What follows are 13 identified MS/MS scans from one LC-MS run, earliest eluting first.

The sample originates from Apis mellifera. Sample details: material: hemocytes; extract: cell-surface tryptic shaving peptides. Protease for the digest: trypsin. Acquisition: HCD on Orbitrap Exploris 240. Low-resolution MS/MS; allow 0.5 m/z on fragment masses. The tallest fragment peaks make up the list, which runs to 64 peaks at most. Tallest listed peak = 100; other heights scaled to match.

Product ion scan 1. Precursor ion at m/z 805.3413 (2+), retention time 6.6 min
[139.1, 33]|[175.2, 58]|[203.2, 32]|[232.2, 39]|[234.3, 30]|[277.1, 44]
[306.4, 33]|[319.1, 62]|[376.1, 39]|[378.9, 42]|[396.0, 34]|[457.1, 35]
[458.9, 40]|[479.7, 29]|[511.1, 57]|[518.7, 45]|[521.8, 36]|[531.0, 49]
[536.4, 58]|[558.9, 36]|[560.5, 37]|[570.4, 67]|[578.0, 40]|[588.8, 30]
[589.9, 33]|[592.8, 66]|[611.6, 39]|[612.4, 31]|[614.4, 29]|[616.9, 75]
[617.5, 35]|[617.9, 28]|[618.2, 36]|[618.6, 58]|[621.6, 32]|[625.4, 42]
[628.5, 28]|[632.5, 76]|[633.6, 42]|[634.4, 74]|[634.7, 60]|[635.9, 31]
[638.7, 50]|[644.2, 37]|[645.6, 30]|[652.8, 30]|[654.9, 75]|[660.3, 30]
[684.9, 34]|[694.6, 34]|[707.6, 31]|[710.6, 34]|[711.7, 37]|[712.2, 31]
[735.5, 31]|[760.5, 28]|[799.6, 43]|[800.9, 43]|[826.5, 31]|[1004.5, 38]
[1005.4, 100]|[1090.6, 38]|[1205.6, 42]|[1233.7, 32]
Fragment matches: 175.2 -> y1 +R, 232.2 -> y2 +G, 319.1 -> y3 +S, 376.1 -> y4 +G, 632.5 -> y6 +QQ, 760.5 -> y7 +Q, 1004.5 -> y9 +DE, 616.9 -> y11 2+ +EV, 614.4 -> y6-H2O, 203.2 -> a2, 633.6 -> y6 iso1
Plausible peptides:
#1 TEM[Oxidation]EVDEQQQGSGR	good, 90%
Mods: oxidation on M3
Matched intensity: 19%

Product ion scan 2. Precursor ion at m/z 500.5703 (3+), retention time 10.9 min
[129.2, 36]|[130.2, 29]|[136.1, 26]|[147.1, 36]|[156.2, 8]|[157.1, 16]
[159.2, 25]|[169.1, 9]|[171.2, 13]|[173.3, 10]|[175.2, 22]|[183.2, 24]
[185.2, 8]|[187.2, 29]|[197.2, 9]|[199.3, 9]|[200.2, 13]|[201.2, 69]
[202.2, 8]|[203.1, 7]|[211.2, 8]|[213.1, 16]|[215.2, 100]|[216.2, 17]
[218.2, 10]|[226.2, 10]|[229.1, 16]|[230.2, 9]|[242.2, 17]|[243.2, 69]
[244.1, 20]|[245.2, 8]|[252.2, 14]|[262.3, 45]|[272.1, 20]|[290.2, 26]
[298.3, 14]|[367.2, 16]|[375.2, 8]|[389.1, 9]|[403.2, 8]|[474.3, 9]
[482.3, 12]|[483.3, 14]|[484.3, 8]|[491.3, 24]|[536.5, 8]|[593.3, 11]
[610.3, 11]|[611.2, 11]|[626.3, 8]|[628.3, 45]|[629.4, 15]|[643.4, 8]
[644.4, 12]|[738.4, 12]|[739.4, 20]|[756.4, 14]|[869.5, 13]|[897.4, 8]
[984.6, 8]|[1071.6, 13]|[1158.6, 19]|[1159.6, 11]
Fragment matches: 147.1 -> y1 +K, 262.3 -> y2 +D, 491.3 -> y4 +ND, 628.3 -> y5 +H, 756.4 -> y6 +Q, 869.5 -> y7 +I, 984.6 -> y8 +D, 1071.6 -> y9 +S, 536.5 -> y9 2+, 1158.6 -> y10 +S, 243.2 -> b2 +IE, 129.2 -> y1-H2O, 474.3 -> y4-NH3, 610.3 -> y5-H2O, 738.4 -> y6-H2O, 739.4 -> y6-NH3, 215.2 -> a2, 1159.6 -> y10 iso1
Plausible peptides:
#1 IEVSSDIQHNDDK	firm, 99%
Mods: none
Matched intensity: 42%

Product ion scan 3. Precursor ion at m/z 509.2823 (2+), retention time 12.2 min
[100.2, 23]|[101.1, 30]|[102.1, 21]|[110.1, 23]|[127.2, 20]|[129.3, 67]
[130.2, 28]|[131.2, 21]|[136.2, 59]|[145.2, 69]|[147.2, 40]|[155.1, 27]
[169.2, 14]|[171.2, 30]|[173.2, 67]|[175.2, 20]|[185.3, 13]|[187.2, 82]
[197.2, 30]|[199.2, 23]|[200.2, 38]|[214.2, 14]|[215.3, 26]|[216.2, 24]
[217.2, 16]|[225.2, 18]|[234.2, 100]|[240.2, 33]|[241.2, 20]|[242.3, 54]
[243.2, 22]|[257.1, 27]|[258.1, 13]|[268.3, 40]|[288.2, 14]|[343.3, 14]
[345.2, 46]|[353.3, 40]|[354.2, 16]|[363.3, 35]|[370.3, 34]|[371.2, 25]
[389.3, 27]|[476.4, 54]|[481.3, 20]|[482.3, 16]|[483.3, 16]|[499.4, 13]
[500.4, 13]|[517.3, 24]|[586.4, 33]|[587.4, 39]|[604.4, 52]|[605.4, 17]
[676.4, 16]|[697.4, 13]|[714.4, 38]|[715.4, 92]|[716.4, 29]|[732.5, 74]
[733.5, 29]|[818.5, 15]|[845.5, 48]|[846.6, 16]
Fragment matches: 147.2 -> y1 +K, 234.2 -> y2 +S, 363.3 -> y3 +E, 476.4 -> y4 +L, 604.4 -> y5 +Q, 732.5 -> y6 +Q, 845.5 -> y7 +I, 173.2 -> b2 +AT, 129.3 -> y1-H2O, 155.1 -> b2-H2O, 268.3 -> b3-H2O, 145.2 -> a2, 500.4 -> precursor-H2O 2+, 605.4 -> y5 iso1, 733.5 -> y6 iso1, 846.6 -> y7 iso1
Plausible peptides:
#1 ATIQQLESK	firm, 99%
Mods: none
Matched intensity: 36%

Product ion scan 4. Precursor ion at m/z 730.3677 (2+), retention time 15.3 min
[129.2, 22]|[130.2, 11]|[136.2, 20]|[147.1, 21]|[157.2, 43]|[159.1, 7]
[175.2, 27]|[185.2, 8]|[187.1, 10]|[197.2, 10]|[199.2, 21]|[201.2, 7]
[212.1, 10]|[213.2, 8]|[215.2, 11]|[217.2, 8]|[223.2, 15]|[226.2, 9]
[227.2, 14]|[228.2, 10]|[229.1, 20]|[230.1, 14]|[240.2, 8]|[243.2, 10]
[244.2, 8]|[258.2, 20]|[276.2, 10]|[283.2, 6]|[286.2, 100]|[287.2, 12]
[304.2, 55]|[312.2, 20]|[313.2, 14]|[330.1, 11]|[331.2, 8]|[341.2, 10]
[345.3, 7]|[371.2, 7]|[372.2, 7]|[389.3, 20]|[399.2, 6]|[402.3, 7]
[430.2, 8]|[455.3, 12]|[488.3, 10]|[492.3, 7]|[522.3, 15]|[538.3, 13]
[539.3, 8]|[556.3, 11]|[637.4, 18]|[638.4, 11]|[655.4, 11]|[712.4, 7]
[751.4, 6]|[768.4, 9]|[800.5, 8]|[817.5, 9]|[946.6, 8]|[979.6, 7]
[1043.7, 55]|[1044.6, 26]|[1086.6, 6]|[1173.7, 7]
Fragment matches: 389.3 -> y3 +IEK, 488.3 -> y4 +V, 817.5 -> y7 +NNT, 946.6 -> y8 +E, 1043.7 -> y9 +P, 522.3 -> y9 2+, 175.2 -> b2 +SS, 304.2 -> b3 +E, 129.2 -> y1-H2O, 258.2 -> y2-H2O, 371.2 -> y3-H2O, 372.2 -> y3-NH3, 800.5 -> y7-NH3, 157.2 -> b2-H2O, 286.2 -> b3-H2O, 399.2 -> b4-H2O, 147.1 -> y1 or a2, 276.2 -> y2 or a3, 1044.6 -> y9 iso1
Plausible peptides:
#1 SSEIPENNTVIEK	firm, 99%
Mods: none
Matched intensity: 50%

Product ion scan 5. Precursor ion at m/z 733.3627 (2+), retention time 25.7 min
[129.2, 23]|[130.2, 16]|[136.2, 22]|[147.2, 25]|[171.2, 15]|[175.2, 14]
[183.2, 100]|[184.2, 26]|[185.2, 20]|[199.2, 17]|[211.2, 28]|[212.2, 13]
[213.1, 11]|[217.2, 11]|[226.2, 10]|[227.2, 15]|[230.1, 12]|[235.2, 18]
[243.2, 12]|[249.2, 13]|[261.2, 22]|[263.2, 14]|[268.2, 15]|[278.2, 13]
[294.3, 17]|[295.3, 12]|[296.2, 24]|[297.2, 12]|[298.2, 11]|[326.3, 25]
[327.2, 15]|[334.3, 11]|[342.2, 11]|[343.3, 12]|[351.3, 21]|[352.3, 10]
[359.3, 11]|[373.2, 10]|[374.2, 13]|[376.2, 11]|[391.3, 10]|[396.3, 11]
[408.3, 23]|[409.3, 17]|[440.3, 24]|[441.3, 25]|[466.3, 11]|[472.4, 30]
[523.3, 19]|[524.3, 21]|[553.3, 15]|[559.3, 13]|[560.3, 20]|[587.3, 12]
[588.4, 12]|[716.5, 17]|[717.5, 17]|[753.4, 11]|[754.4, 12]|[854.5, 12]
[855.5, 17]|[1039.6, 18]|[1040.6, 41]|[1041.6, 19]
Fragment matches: 147.2 -> y1 +K, 294.3 -> y2 +F, 351.3 -> y3 +G, 553.3 -> y5 +SD, 753.4 -> y7 +SI, 854.5 -> y8 +T, 1039.6 -> y10 +GQ, 217.2 -> b2 +ES, 129.2 -> y1-H2O, 334.3 -> y3-NH3, 199.2 -> b2-H2O, 296.2 -> b3-H2O, 466.3 -> y4 or b5-H2O
Plausible peptides:
#1 ESPIGQTSISDGFK	good, 90%
Mods: none
Matched intensity: 19%

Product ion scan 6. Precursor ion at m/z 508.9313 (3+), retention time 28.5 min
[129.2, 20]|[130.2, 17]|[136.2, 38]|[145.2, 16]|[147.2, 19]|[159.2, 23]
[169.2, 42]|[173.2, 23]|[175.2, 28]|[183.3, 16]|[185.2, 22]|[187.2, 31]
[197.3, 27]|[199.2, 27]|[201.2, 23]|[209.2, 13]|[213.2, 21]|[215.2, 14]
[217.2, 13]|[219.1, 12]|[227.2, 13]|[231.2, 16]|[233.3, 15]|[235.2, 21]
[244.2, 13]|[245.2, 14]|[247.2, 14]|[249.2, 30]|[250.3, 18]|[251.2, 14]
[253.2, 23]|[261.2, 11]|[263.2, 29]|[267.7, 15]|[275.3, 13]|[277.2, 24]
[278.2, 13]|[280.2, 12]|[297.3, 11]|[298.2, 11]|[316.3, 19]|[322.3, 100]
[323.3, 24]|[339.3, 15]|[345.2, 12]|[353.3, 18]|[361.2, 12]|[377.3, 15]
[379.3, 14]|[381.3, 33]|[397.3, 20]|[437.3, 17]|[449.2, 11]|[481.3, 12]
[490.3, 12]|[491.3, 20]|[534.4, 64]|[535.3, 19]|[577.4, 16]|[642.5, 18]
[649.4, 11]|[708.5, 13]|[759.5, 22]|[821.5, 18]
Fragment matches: 175.2 -> y1 +R, 322.3 -> y2 +F, 437.3 -> y3 +D, 534.4 -> y4 +P, 649.4 -> y5 +D, 173.2 -> b2 +TA, 244.2 -> b3 +A, 381.3 -> b4 +H, 577.4 -> b6 +PV, 759.5 -> b8-H2O, 353.3 -> a4, 535.3 -> y4 iso1
Plausible peptides:
#1 TAAHPVLSVDPDFR	firm, 99%
Mods: none
Matched intensity: 28%

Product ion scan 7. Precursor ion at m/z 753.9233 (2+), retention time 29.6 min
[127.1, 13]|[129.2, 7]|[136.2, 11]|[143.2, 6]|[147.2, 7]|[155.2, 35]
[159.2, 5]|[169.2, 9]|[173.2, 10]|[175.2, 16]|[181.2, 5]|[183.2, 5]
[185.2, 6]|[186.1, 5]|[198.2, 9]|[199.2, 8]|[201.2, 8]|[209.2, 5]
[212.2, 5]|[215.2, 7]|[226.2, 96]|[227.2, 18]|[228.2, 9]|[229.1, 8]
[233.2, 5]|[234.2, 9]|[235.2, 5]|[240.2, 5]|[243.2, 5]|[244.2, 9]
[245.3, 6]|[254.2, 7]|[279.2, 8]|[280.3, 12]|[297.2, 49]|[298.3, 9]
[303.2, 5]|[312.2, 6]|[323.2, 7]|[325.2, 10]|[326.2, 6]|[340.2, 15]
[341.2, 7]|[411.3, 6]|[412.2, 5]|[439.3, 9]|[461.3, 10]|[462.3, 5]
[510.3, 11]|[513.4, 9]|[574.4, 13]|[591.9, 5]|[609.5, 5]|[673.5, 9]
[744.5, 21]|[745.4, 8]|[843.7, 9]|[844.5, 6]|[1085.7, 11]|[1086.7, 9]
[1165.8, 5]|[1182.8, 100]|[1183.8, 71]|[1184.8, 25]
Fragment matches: 175.2 -> y1 +R, 303.2 -> y3 +AG, 574.4 -> y6 +LSA, 673.5 -> y7 +V, 744.5 -> y8 +A, 843.7 -> y9 +V, 1085.7 -> y12 +GGQ, 1182.8 -> y13 +P, 591.9 -> y13 2+, 155.2 -> b2 +GP, 226.2 -> b3 +A, 325.2 -> b4 +V, 215.2 -> y2-NH3, 1165.8 -> y13-NH3, 127.1 -> a2, 198.2 -> a3, 297.2 -> a4, 461.3 -> y5 or b6-H2O, 844.5 -> y9 iso1, 1086.7 -> y12 iso1, 1183.8 -> y13 iso1
Plausible peptides:
#1 GPAVPGGQVAVLSAAGR	firm, 99%
Mods: none
Matched intensity: 60%

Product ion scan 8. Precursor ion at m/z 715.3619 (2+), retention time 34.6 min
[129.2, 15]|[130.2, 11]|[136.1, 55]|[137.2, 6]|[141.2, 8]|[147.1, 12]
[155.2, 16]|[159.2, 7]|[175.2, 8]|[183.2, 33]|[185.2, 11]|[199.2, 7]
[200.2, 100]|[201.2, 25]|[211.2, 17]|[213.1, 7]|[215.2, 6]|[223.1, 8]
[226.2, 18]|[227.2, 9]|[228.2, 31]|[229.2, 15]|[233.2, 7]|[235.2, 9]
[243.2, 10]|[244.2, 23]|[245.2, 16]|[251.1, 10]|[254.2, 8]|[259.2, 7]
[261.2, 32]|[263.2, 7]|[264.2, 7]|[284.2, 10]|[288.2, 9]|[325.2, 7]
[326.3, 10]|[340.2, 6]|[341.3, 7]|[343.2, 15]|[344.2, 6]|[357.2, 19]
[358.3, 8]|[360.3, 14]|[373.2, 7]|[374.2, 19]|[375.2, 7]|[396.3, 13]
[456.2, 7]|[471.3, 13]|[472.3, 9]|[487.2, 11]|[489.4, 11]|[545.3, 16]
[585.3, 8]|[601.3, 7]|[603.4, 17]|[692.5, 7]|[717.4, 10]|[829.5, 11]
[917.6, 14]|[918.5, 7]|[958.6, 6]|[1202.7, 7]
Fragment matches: 147.1 -> y1 +K, 261.2 -> y2 +N, 360.3 -> y3 +V, 489.4 -> y4 +E, 603.4 -> y5 +N, 829.5 -> y7 +IL, 958.6 -> y8 +E, 1202.7 -> y10 +DE, 228.2 -> b2 +NL, 343.2 -> b3 +D, 601.3 -> b5 +EE, 129.2 -> y1-H2O, 243.2 -> y2-H2O, 244.2 -> y2-NH3, 471.3 -> y4-H2O, 211.2 -> b2-NH3, 325.2 -> b3-H2O, 326.3 -> b3-NH3, 200.2 -> a2
Plausible peptides:
#1 NLDEEILNEVNK	firm, 99%
Mods: none
Matched intensity: 41%

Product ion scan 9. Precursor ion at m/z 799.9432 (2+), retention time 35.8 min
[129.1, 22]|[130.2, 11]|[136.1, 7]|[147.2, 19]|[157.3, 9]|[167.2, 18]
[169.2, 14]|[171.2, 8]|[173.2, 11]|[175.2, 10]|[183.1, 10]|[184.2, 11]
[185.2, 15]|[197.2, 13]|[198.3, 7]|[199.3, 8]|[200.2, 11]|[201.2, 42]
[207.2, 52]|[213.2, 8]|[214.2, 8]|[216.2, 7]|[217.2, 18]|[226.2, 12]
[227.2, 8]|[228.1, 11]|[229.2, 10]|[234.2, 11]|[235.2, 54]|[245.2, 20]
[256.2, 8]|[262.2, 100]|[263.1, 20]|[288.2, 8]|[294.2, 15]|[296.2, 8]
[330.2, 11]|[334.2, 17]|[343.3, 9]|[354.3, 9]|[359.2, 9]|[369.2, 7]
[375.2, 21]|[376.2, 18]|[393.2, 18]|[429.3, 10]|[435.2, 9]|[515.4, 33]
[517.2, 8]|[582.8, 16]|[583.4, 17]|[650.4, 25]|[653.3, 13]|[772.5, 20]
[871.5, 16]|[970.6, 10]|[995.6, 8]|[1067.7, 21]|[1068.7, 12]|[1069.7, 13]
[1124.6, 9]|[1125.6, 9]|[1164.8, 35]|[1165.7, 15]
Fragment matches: 147.2 -> y1 +K, 515.4 -> y5, 772.5 -> y8 +GAE, 871.5 -> y9 +V, 970.6 -> y10 +V, 1067.7 -> y11 +P, 1164.8 -> y12 +P, 235.2 -> b2 +SF, 334.2 -> b3 +V, 435.2 -> b4 +T, 129.1 -> y1-H2O, 330.2 -> y3-NH3, 217.2 -> b2-H2O, 207.2 -> a2, 1068.7 -> y11 iso1, 1165.7 -> y12 iso1
Plausible peptides:
#1 SFVTPPVVGAEPASIK	firm, 98%
Mods: none
Matched intensity: 35%

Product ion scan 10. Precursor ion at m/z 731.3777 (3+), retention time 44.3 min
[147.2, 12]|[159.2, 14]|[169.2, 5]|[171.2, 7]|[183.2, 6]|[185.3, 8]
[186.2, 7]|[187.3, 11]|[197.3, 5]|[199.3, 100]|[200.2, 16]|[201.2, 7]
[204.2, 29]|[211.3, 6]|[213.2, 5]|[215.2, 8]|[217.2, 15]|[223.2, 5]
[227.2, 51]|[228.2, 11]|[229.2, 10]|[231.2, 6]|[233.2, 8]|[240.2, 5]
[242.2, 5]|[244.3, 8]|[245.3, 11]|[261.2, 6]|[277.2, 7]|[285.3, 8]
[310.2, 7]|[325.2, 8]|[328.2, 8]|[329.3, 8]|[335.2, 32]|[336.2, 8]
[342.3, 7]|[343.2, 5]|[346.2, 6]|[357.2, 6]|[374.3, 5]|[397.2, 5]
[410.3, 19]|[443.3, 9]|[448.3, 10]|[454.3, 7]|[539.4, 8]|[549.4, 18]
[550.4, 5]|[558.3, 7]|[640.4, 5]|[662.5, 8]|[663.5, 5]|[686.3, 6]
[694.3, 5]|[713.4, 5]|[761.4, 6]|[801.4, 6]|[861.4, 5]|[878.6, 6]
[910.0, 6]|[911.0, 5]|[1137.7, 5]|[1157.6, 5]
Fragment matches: 147.2 -> y1 +K, 204.2 -> y2 +G, 335.2 -> y3 +M, 448.3 -> y4 +I, 549.4 -> y5 +T, 662.5 -> y6 +I, 761.4 -> y7 +V, 861.4 -> y15 2+, 910.0 -> y16 2+ +P, 227.2 -> b2 +II, 374.3 -> b3 +F, 187.3 -> y2-NH3, 199.3 -> a2, 346.2 -> a3, 550.4 -> y5 iso1
Plausible peptides:
#1 IIFPTEDDQDKEVITIMGK	firm, 99%
Mods: none
Matched intensity: 45%

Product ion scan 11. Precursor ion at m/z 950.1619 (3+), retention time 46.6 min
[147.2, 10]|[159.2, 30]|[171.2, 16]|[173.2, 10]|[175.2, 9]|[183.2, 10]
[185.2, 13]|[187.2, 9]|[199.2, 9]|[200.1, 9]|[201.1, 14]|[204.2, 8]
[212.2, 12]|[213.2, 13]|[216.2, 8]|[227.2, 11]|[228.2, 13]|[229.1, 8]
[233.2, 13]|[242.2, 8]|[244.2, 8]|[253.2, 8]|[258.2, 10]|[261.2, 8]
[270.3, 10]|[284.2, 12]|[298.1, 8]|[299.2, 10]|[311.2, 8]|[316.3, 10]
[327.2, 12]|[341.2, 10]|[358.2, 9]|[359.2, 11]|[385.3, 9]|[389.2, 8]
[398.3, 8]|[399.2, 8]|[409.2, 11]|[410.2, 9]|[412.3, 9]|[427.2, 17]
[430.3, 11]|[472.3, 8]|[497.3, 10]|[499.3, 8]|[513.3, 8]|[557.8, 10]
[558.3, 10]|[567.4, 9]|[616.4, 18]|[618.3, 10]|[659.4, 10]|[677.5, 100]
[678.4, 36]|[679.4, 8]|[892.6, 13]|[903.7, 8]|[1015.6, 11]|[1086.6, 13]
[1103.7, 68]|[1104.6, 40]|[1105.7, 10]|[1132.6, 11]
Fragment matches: 147.2 -> y1 +K, 677.5 -> y6, 892.6 -> y8 +SQ, 1103.7 -> y10 +PN, 201.1 -> b2 +LS, 1132.6 -> b11, 253.2 -> y4-H2O 2+, 659.4 -> y6-H2O, 183.2 -> b2-H2O, 284.2 -> b3-H2O, 385.3 -> b4-H2O, 472.3 -> b5-H2O, 173.2 -> a2, 1086.6 -> b22 2+ or y10-NH3, 678.4 -> y6 iso1, 1104.6 -> y10 iso1
Plausible peptides:
#1 LSTTSQSIQSVVAVASSVPNSQPGFQTK	good, 90%
Mods: none
Matched intensity: 42%

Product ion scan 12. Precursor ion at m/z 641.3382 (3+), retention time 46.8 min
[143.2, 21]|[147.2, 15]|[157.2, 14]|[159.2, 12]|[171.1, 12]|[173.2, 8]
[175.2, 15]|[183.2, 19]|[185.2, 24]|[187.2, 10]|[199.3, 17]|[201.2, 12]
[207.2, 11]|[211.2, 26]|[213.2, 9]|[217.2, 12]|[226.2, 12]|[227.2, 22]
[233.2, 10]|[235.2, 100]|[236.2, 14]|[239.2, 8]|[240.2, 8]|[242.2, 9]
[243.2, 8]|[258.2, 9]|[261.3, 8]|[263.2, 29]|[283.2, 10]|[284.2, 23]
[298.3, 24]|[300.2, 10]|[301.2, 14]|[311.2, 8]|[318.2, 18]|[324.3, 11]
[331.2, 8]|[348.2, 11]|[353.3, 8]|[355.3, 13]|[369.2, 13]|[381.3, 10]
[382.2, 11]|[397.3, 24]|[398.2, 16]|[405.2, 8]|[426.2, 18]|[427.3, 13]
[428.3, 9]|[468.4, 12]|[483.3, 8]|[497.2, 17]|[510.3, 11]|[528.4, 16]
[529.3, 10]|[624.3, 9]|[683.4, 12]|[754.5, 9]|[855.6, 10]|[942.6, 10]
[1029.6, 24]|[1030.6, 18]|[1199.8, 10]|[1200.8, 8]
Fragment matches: 147.2 -> y1 +K, 331.2 -> y3 +AI, 468.4 -> y4 +H, 683.4 -> y6 +SQ, 754.5 -> y7 +A, 855.6 -> y8 +T, 942.6 -> y9 +S, 1029.6 -> y10 +S, 1199.8 -> y12 +GI, 263.2 -> b2 +DF, 426.2 -> b3 +Y, 497.2 -> b4 +A, 242.2 -> y2-H2O, 235.2 -> a2, 1030.6 -> y10 iso1, 1200.8 -> y12 iso1
Plausible peptides:
#1 DFYAILGISSTASQHAIK	firm, 99%
Mods: none
Matched intensity: 33%

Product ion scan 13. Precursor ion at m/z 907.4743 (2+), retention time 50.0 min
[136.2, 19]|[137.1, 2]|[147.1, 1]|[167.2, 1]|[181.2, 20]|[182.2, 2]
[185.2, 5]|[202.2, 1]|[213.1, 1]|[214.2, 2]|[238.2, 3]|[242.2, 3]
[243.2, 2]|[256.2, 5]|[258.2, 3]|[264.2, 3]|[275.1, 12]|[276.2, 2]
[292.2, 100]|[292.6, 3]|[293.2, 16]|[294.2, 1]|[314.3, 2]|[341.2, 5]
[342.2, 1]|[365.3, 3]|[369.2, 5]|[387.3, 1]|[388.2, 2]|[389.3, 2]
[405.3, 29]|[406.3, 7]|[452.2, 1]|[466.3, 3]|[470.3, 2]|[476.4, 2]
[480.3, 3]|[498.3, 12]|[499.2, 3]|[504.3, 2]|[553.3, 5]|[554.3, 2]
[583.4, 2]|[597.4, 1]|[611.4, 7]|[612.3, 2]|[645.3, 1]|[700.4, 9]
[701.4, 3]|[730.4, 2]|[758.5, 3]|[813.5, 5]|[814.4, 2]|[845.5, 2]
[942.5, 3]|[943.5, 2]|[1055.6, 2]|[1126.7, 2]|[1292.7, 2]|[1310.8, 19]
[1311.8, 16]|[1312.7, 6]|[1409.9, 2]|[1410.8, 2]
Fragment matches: 365.3 -> y3 +SMK, 466.3 -> y4 +T, 553.3 -> y5 +S, 700.4 -> y6 +F, 813.5 -> y7 +I, 942.5 -> y8 +E, 1126.7 -> y10 +AL, 1310.8 -> y12 +PS, 1409.9 -> y13 +V, 292.2 -> b2 +YQ, 405.3 -> b3 +I, 504.3 -> b4 +V, 1292.7 -> y12-H2O, 275.1 -> b2-NH3, 387.3 -> b3-H2O, 388.2 -> b3-NH3, 583.4 -> b5-H2O, 264.2 -> a2, 406.3 -> b3 iso1, 554.3 -> y5 iso1, 701.4 -> y6 iso1, 814.4 -> y7 iso1, 943.5 -> y8 iso1, 1311.8 -> y12 iso1, 1410.8 -> y13 iso1
Plausible peptides:
#1 YQIVPSALEIFSTSMK	firm, 99%
Mods: none
Matched intensity: 60%